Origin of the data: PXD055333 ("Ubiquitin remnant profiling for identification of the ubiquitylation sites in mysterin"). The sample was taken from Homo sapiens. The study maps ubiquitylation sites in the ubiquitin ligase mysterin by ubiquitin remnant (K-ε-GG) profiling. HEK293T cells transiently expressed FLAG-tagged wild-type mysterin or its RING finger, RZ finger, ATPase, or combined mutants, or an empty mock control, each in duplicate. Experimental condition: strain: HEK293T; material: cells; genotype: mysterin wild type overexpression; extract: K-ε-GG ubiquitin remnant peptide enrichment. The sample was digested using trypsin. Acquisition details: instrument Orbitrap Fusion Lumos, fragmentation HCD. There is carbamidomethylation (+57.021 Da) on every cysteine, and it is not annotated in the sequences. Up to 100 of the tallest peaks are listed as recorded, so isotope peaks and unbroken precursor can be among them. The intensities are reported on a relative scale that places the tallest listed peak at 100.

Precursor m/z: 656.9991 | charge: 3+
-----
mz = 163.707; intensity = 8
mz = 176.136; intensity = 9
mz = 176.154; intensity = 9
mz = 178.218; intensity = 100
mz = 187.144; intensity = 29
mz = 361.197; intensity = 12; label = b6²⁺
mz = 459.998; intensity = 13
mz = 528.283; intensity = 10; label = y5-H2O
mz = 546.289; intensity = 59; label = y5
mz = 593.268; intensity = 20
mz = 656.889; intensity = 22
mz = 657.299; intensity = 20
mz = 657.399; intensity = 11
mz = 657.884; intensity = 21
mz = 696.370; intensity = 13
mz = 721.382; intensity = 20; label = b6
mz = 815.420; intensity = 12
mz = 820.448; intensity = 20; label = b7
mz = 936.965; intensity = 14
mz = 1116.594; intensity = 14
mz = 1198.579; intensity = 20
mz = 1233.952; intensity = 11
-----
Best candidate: ILDHLEVSCNK[GG]PSTNK (prob. 60%); else something else (prob. 40%)
Neutral mass: 1967.975 Da